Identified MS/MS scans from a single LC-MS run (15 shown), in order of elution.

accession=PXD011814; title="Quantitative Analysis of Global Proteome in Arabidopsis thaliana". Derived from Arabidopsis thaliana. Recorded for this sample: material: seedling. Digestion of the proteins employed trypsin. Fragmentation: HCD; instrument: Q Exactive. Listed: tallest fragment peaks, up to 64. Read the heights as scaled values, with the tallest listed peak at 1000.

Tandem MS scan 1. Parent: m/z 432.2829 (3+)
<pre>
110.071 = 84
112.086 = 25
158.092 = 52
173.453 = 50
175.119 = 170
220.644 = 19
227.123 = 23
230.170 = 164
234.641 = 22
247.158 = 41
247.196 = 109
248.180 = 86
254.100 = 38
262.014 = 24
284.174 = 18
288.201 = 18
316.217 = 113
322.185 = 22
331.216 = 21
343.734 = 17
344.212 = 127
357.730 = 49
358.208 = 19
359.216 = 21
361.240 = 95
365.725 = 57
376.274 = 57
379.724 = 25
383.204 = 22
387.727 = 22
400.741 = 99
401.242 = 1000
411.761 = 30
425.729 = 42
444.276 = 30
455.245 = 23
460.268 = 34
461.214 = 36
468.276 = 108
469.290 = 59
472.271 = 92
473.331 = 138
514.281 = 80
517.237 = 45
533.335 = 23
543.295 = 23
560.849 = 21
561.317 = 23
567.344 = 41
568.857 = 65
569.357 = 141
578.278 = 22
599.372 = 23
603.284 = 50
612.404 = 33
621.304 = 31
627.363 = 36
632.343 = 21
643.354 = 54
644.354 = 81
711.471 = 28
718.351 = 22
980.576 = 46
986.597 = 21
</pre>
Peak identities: cleaved tag at 230.170 | y2+ at 473.331 | b2+ at 468.276 | immonium H at 110.071 | y1+ at 376.274 | b3+ at 567.344 | y3-NH3+ at 612.404 | b5++ at 411.761 | y4-NH3+ at 711.471 | immonium R-NH3 at 112.086 | b2++ at 234.641 | b1+ at 331.216 | b3++ at 284.174
Peptide candidates:
1. [TMT6plex]-THVVRPK[TMT6plex] (high)

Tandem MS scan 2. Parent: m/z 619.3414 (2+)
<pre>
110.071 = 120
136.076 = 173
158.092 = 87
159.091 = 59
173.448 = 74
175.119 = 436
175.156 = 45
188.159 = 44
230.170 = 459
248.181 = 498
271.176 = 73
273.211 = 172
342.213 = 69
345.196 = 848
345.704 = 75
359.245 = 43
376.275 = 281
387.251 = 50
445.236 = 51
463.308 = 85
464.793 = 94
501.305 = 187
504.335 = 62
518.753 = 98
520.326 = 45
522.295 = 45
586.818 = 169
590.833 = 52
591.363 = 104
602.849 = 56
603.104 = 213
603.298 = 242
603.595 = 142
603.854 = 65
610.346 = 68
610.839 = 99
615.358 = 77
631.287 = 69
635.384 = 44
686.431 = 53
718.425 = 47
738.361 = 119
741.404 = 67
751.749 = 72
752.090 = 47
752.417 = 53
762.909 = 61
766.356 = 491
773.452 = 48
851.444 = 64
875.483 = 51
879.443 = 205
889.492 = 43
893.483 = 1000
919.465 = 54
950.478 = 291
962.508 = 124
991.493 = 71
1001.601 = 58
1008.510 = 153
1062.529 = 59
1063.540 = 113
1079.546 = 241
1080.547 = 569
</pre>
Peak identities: y8+ at 893.483 | b1+ at 345.196 | b5+ at 766.356 | cleaved tag at 230.170 | y1+ at 175.119 | b7+ at 950.478 | b4+ at 603.298 | b6+ at 879.443 | immonium Y at 136.076 | a5+ at 738.361 | y1-NH3+ at 158.092 | y2-NH3+ at 271.176 | y3-NH3+ at 342.213 | a6+ at 851.444 | y5+ at 635.384
Peptide candidates:
1. [TMT6plex]-DGSNYIALR (very high)

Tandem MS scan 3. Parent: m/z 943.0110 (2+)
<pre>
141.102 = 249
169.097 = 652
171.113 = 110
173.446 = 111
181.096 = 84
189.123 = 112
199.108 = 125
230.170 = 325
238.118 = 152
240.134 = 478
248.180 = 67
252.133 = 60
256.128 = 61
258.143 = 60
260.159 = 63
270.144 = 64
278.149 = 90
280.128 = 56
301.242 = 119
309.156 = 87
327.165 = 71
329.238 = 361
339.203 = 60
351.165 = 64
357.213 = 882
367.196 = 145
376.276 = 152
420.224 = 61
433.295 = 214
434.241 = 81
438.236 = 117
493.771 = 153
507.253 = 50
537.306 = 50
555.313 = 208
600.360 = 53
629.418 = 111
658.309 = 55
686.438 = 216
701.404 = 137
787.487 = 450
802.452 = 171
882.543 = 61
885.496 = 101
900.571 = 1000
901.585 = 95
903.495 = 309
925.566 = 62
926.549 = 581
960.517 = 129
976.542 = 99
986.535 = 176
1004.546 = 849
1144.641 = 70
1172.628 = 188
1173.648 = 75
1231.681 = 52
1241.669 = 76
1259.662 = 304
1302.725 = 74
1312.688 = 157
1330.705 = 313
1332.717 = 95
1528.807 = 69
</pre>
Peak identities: y4+ at 357.213 | b8+ at 1004.546 | int. PAA at 240.134 | b1+ at 329.238 | cleaved tag at 230.170 | b12+ at 1330.705 | b7+ at 903.495 | b11+ at 1259.662 | y6+ at 555.313 | b10+ at 1172.628 | b8-H2O+ at 986.535 | b6+ at 802.452 | b12-H2O+ at 1312.688 | int. PAS-H2O at 238.118 | int. APTP at 367.196 | b5+ at 701.404 | a1+ at 301.242 | int. PTPAA at 438.236 | y2+ at 189.123 | y2-H2O+ at 171.113 | b7-H2O+ at 885.496 | b11-H2O+ at 1241.669 | int. PASA at 327.165 | a10+ at 1144.641 | b14+ at 1528.807 | int. TPA at 270.144 | y3+ at 260.159 | int. PAS at 256.128 | int. TPA-H2O at 252.133 | y4-H2O+ at 339.203 | b4+ at 600.360 | y6-H2O+ at 537.306
Peptide candidates:
1. [TMT6plex]-VPSSTTTTPASAPTPAAV (very high)

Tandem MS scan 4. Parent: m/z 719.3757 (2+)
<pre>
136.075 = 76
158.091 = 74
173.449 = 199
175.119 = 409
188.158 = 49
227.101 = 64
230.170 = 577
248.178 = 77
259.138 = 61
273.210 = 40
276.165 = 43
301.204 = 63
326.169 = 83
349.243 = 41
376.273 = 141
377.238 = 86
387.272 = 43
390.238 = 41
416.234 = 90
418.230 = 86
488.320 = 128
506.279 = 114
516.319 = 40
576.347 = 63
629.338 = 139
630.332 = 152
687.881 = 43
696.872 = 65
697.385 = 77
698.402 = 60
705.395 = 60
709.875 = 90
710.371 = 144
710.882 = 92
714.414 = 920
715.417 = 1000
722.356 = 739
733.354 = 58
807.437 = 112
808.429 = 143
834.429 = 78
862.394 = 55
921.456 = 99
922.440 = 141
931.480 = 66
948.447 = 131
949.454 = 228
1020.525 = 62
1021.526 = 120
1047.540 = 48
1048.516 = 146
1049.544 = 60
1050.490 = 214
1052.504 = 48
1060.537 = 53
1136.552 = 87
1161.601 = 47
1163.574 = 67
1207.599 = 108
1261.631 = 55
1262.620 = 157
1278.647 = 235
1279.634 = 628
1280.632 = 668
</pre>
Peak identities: cleaved tag at 230.170 | precursor-H2O++ at 710.371 | y1+ at 376.273 | b2+ at 418.230 | y5+ at 834.429 | y3+ at 576.347 | y6+ at 1020.525 | y4+ at 705.395 | b4+ at 733.354 | b5+ at 862.394 | a2+ at 390.238
Peptide candidates:
1. [TMT6plex]-GMWEEAEK[TMT6plex] (high)

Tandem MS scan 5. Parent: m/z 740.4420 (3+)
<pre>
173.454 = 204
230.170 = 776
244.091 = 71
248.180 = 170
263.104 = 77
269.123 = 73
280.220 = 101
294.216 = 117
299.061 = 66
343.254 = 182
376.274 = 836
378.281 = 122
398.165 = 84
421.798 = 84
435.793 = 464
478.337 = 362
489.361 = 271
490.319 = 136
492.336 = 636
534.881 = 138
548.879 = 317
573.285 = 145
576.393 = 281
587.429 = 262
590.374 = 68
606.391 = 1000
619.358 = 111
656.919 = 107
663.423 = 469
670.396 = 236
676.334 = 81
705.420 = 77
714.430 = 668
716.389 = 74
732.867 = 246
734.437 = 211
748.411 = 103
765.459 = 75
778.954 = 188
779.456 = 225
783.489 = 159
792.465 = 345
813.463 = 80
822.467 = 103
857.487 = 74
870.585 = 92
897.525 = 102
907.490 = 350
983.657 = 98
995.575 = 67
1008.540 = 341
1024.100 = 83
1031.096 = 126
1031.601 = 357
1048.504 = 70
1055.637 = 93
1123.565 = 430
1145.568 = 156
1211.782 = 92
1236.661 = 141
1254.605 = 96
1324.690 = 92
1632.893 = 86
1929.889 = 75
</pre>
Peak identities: b7++ at 606.391 | y1+ at 376.274 | cleaved tag at 230.170 | b9++ at 714.430 | b5++ at 492.336 | y4+ at 663.423 | b4++ at 435.793 | y8+ at 1123.565 | y6+ at 907.490 | y5+ at 792.465 | y7+ at 1008.540 | b6++ at 548.879 | y3+ at 576.393 | y2+ at 489.361 | b1+ at 587.429 | b10++ isotope at 779.456 | precursor-H2O+++ at 734.437 | b10++ at 778.954 | y9+ at 1236.661 | b1++ at 294.216 | b8++ at 656.919 | b11++ at 822.467 | b5+ at 983.657 | b4+ at 870.585 | b7+ at 1211.782 | y13+ at 1632.893 | b11-H2O++ at 813.463 | b9-H2O++ at 705.420
Peptide candidates:
1. [TMT6plex]-K[TMT6plex]PVSLIDTDESSIK[TMT6plex] (very high)

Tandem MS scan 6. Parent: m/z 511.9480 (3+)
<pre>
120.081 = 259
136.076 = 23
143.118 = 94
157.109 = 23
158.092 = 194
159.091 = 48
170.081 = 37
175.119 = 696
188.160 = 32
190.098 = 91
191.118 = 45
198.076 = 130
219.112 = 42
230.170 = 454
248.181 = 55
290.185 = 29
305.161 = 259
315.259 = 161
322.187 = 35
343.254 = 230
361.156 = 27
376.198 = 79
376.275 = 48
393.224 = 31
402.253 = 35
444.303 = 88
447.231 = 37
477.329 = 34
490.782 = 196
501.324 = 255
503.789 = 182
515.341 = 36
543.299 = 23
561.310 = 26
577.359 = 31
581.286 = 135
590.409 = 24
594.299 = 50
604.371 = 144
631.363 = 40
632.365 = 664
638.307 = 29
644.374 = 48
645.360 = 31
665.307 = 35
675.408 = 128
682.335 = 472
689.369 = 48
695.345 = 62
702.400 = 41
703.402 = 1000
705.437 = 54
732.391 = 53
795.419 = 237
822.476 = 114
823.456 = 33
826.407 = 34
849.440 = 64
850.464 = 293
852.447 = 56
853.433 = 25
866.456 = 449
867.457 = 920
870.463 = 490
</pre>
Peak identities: y1+ at 175.119 | cleaved tag at 230.170 | y1-NH3+ at 158.092 | y6+ at 732.391 | b4+ at 689.369 | y5+ at 645.360 | b3+ at 561.310 | b3-H2O+ at 543.299 | y1-H2O+ at 157.109
Peptide candidates:
1. [TMT6plex]-ETTQLSDEILR (high)

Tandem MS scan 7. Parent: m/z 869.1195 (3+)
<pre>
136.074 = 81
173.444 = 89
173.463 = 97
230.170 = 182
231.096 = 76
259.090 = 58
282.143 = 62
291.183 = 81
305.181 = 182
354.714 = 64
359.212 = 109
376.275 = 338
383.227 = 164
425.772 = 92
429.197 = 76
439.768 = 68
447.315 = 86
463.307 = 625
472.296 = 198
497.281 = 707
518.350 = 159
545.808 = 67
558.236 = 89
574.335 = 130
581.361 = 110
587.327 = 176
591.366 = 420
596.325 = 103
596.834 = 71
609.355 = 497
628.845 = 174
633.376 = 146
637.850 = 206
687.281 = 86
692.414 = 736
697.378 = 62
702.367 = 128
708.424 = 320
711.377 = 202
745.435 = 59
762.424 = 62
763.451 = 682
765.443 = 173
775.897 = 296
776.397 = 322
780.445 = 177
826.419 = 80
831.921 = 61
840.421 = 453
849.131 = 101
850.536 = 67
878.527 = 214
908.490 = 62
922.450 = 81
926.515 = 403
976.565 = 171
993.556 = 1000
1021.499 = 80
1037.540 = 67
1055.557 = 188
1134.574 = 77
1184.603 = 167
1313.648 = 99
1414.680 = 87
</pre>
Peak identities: b7+ at 993.556 | y4+ at 692.414 | b7++ at 497.281 | y5+ at 763.451 | y2+ at 463.307 | b3+ at 609.355 | b13++ at 840.421 | y3+ at 591.366 | y6+ at 926.515 | y1+ at 376.275 | b12++ isotope at 776.397 | b4+ at 708.424 | b12++ at 775.897 | b6+ at 878.527 | b10-H2O++ at 637.850 | b11++ at 711.377 | b2+ at 472.296 | y7+ at 1055.557 | b3++ at 305.181 | cleaved tag at 230.170 | b9-H2O++ at 587.327 | b5+ at 765.443 | y8+ at 1184.603 | b5++ at 383.227 | y3-NH3+ at 574.335 | b11-H2O++ at 702.367 | a3+ at 581.361 | b1+ at 359.212 | y9+ at 1313.648 | y10+ at 1414.680 | int. PTTEEE at 687.281 | immonium Y at 136.074 | int. TE at 231.096 | int. PTTE at 429.197 | b6++ at 439.768 | b8++ at 545.808 | a6+ at 850.536 | y7-H2O+ at 1037.540 | b4++ at 354.714 | y5-H2O+ at 745.435 | int. EE at 259.090
Peptide candidates:
1. [TMT6plex]-ELHVGLDPTTEEEYATQSK[TMT6plex] (very high)

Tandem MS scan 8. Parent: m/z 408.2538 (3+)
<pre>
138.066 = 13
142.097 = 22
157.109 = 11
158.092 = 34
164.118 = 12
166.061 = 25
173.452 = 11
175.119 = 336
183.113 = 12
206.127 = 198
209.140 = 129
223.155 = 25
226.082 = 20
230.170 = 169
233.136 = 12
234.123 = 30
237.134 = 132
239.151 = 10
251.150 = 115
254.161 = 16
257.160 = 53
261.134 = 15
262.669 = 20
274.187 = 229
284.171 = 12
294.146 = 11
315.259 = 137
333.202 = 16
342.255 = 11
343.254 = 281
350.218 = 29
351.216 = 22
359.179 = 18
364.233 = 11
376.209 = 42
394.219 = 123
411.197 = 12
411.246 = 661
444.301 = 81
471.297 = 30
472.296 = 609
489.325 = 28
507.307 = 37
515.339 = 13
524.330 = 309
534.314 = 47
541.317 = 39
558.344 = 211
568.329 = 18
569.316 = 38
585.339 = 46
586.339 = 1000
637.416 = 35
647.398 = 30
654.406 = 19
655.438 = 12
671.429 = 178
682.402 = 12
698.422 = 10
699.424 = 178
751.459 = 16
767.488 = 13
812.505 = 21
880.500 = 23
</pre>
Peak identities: b3+ at 586.339 | y3+ at 411.246 | b2+ at 472.296 | y1+ at 175.119 | y4+ at 524.330 | b1+ at 343.254 | y2+ at 274.187 | a3+ at 558.344 | y3++ at 206.127 | b4+ at 699.424 | a4+ at 671.429 | cleaved tag at 230.170 | a1+ at 315.259 | int. HV at 237.134 | int. HV-CO at 209.140 | y3-NH3+ at 394.219 | int. LH at 251.150 | a2+ at 444.301 | y2-NH3+ at 257.160 | b3-NH3+ at 569.316 | y4-NH3+ at 507.307 | y5+ at 637.416 | y1-NH3+ at 158.092 | int. LHV at 350.218 | int. LH-CO at 223.155 | y7+ at 880.500 | b5+ at 812.505 | y4++ at 262.669 | b3-H2O+ at 568.329 | y6+ at 751.459 | b4-NH3+ at 682.402 | y1-H2O+ at 157.109 | int. LLH at 364.233
Peptide candidates:
1. [TMT6plex]-IENLLHVR (very high)

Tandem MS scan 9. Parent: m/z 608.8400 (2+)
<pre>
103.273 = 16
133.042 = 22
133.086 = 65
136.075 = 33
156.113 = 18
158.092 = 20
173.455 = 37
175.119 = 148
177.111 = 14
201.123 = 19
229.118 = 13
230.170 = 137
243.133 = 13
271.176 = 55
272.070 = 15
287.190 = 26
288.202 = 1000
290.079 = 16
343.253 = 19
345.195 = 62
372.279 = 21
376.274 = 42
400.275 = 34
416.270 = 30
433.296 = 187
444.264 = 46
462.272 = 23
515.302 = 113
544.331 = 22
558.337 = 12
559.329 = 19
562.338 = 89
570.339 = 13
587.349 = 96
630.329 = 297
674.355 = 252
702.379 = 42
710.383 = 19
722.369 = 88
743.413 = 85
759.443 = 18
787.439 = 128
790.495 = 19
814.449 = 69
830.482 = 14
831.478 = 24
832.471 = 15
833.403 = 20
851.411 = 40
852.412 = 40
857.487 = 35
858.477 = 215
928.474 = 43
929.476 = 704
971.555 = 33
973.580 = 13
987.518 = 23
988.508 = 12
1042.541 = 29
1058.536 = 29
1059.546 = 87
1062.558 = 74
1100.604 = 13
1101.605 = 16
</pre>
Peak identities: y2+ at 288.202 | b7+ at 929.476 | b4+ at 630.329 | y1+ at 175.119 | cleaved tag at 230.170 | b3+ at 515.302 | y5+ at 587.349 | b5+ at 743.413 | b6+ at 814.449 | y2-NH3+ at 271.176 | y6+ at 702.379 | b2+ at 400.275 | b1+ at 287.190 | a2+ at 372.279 | y1-NH3+ at 158.092 | int. LD-CO at 201.123 | int. LD at 229.118
Peptide candidates:
1. [TMT6plex]-GLDDIADIR (very high)

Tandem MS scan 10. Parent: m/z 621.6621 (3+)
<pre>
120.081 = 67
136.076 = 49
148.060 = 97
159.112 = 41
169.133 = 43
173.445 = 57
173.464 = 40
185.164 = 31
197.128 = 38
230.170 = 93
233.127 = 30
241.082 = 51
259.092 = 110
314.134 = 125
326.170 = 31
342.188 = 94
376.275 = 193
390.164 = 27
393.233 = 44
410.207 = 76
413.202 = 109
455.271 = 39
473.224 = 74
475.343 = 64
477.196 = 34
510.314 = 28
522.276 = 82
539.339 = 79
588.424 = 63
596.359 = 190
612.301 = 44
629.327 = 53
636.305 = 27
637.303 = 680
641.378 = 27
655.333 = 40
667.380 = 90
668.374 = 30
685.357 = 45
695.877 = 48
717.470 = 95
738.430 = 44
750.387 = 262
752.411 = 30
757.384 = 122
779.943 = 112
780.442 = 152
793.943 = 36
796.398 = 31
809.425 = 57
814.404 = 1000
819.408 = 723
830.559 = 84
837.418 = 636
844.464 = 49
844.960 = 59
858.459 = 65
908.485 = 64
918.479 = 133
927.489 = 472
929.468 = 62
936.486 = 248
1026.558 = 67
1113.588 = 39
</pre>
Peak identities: y7+ at 814.404 | b5-H2O+ at 819.408 | b3+ at 637.303 | b5+ at 837.418 | y8+ at 927.489 | b4+ at 750.387 | b6+ at 936.486 | b6-H2O+ at 918.479 | y6+ at 757.384 | y2-H2O+ at 259.092 | y1+ at 148.060 | int. GQR at 342.188 | cleaved tag at 230.170 | b2+ at 522.276 | y4+ at 473.224 | y9+ at 1026.558 | b13++ at 858.459 | a6+ at 908.485 | a5+ at 809.425 | y5+ at 629.327 | immonium Y at 136.076 | b10++ at 695.877 | y5-NH3+ at 612.301 | b1+ at 393.233 | int. PV-CO at 169.133 | int. LGQR at 455.271 | y10+ at 1113.588 | int. PV at 197.128 | b12++ at 793.943 | y7-H2O+ at 796.398 | int. PVE at 326.170
Peptide candidates:
1. [TMT6plex]-YEDISVLGQRPVEE (very high)

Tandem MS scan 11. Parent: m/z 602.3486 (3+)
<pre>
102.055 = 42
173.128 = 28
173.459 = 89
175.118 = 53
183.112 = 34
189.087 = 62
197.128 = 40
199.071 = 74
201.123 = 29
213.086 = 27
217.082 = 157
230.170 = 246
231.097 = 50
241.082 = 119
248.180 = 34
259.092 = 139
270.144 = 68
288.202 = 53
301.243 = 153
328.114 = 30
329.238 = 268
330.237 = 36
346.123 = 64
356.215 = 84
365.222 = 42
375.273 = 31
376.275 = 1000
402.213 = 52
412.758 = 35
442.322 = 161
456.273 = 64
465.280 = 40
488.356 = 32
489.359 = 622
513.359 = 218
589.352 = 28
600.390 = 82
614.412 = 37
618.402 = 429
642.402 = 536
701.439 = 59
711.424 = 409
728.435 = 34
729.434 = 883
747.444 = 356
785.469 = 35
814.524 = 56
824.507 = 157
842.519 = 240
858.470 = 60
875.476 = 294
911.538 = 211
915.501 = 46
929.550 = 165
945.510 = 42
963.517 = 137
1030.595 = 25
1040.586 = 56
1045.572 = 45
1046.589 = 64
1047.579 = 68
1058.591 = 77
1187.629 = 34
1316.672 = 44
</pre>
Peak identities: y1+ at 376.275 | b5+ at 729.434 | y2+ at 489.359 | b4+ at 642.402 | y3+ at 618.402 | b5-H2O+ at 711.424 | y4+ at 747.444 | b1+ at 329.238 | cleaved tag at 230.170 | b6+ at 842.519 | b3+ at 513.359 | b7-H2O+ at 911.538 | b7+ at 929.550 | b2+ at 442.322 | int. ES at 217.082 | b6-H2O+ at 824.507 | a1+ at 301.243 | int. EE at 259.092 | y6+ at 963.517 | int. EE-H2O at 241.082 | y3-H2O+ at 600.390 | b8+ at 1058.591 | int. ES-H2O at 199.071 | int. SEE at 346.123 | int. ES-CO at 189.087 | y5-H2O+ at 858.470 | a5+ at 701.439 | b8-H2O+ at 1040.586 | a6+ at 814.524 | int. EE-CO at 231.097 | b10+ at 1316.672 | y4-H2O++ at 365.222 | y6-H2O+ at 945.510 | immonium E at 102.055 | int. SL-H2O at 183.112 | b9+ at 1187.629 | int. SEE-H2O at 328.114 | int. SL at 201.123 | int. SL-CO at 173.128 | a8+ at 1030.595
Peptide candidates:
1. [TMT6plex]-VIAESLSEEEIK[TMT6plex] (very high)

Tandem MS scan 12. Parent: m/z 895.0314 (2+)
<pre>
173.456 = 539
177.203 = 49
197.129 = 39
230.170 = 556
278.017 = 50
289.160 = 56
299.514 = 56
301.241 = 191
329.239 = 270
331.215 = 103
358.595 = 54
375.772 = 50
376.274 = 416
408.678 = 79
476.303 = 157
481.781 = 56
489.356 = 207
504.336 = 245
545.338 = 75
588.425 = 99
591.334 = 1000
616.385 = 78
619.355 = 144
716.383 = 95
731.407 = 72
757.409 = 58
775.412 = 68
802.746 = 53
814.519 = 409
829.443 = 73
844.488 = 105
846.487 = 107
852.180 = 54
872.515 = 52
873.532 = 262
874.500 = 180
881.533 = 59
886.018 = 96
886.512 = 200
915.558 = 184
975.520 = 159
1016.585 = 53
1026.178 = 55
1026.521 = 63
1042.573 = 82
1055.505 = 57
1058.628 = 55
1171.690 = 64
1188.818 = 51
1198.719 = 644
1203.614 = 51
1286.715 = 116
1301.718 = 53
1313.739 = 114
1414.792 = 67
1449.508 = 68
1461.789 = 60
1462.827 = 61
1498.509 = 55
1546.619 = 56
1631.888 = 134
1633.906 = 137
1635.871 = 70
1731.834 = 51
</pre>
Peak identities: b3+ at 591.334 | y9+ at 1198.719 | cleaved tag at 230.170 | y1+ at 376.274 | y5+ at 814.519 | b1+ at 329.239 | y2+ at 489.356 | precursor-NH3++ at 886.512 | a1+ at 301.241 | y6+ at 915.558 | b7+ at 975.520 | b2+ at 476.303 | y10+ at 1313.739 | y3+ at 588.425 | precursor-H2O++ at 886.018 | b5+ at 775.412 | b5-H2O+ at 757.409
Peptide candidates:
1. [TMT6plex]-VFDPSVTPEVLK[TMT6plex] (very high)

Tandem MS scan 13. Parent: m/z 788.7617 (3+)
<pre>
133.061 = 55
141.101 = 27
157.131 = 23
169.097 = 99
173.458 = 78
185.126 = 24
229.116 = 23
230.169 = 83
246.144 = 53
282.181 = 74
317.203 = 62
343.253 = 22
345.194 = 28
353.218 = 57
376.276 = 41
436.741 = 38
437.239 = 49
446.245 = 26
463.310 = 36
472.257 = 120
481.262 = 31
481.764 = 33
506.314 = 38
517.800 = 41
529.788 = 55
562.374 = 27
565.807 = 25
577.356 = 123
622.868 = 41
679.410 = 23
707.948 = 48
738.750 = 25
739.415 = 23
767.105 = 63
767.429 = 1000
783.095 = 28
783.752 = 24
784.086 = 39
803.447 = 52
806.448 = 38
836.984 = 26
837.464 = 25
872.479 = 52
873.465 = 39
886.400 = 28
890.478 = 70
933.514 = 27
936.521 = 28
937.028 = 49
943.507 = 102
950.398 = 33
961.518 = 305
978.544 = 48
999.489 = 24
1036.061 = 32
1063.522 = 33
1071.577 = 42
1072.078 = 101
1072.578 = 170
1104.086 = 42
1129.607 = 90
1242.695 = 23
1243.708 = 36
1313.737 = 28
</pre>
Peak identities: precursor-CH4SO+++ at 767.429 | cleaved tag at 230.169 | a1+ at 317.203 | y14++ at 937.028 | y10++ at 707.948 | y1+ at 376.276 | y5+ at 806.448 | y2+ at 463.310 | b6+ at 950.398 | precursor-NH3+++ at 783.095 | b6-CH4SO+ at 886.400 | b1+ at 345.194 | y3+ at 562.374 | y12++ at 836.984 | b7-CH4SO+ at 999.489
Peptide candidates:
1. [TMT6plex]-DM[Oxidation]AEEELIILRDEVSK[TMT6plex] (high)

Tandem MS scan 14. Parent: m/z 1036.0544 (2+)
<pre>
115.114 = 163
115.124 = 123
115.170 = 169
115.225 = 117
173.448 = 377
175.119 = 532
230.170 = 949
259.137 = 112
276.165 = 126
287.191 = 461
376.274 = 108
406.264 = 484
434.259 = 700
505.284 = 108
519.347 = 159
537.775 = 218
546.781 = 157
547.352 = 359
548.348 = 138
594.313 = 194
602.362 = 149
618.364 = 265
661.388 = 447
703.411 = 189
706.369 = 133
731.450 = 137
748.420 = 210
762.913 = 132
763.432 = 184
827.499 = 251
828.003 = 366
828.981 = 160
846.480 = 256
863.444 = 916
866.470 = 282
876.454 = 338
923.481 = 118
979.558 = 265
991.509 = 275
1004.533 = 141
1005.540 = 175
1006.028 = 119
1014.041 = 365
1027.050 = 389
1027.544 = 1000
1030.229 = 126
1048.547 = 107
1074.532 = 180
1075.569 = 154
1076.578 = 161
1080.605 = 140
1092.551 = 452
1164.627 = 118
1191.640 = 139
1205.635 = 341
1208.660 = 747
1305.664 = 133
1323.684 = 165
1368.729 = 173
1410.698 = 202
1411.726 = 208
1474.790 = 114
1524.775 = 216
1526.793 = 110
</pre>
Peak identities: precursor-NH3++ at 1027.544 | cleaved tag at 230.170 | b6+ at 863.444 | y10+ at 1208.660 | b2+ at 434.259 | y1+ at 175.119 | a2+ at 406.264 | b1+ at 287.191 | b8+ at 1092.551 | b4+ at 661.388 | precursor-H2O++ at 1027.050 | b3+ at 547.352 | b9+ at 1205.635 | y7+ at 866.470 | b7+ at 991.509 | y8+ at 979.558 | y13+ at 1524.775 | b5+ at 748.420 | y6+ at 703.411 | b8-H2O+ at 1074.532 | y11+ at 1323.684 | a3+ at 519.347 | y5+ at 602.362 | y9+ at 1080.605 | y10-NH3+ at 1191.640 | y11-H2O+ at 1305.664 | y2+ at 276.165 | y2-NH3+ at 259.137
Peptide candidates:
1. [TMT6plex]-GFLNSDQTLYTNLVTR (very high)
Likely also present: [TMT6plex]-TSSLIDSAASSGGSPPILK[TMT6plex]PLFESQR/3 at m/z 1035.24, with b3+ at 505.284 | b4+ at 618.364 | b5+ at 731.450 | b6+ at 846.480 | y7+ at 876.454

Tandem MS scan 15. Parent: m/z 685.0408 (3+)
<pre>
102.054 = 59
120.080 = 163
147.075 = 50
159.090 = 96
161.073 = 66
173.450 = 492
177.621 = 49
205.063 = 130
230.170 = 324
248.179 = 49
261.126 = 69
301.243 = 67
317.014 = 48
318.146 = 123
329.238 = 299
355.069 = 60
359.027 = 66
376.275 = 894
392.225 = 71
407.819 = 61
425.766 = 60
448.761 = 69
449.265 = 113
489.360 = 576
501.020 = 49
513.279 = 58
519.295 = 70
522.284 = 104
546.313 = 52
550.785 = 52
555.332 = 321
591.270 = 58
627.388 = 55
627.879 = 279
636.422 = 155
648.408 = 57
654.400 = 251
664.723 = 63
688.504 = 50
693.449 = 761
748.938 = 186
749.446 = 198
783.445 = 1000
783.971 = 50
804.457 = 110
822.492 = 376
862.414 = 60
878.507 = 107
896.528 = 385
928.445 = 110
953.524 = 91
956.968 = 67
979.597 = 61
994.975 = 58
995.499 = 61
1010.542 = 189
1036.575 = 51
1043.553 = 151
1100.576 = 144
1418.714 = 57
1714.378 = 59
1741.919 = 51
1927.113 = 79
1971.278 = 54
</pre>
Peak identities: b5+ at 783.445 | y1+ at 376.275 | y4+ at 693.449 | y2+ at 489.360 | b6+ at 896.528 | y5+ at 822.492 | cleaved tag at 230.170 | b3+ at 555.332 | b1+ at 329.238 | b4+ at 654.400 | y7+ at 1010.542 | immonium F at 120.080 | y3+ at 636.422 | b7+ at 1043.553 | b8+ at 1100.576 | int. M[Oxidation]G at 205.063 | int. LM[Oxidation]G at 318.146 | b6-H2O+ at 878.507 | y6+ at 953.524 | int. LM[Oxidation] at 261.126 | a1+ at 301.243 | immonium E at 102.054
Peptide candidates:
1. [TMT6plex]-VPEVELM[Oxidation]GMEGFIK[TMT6plex] (very high)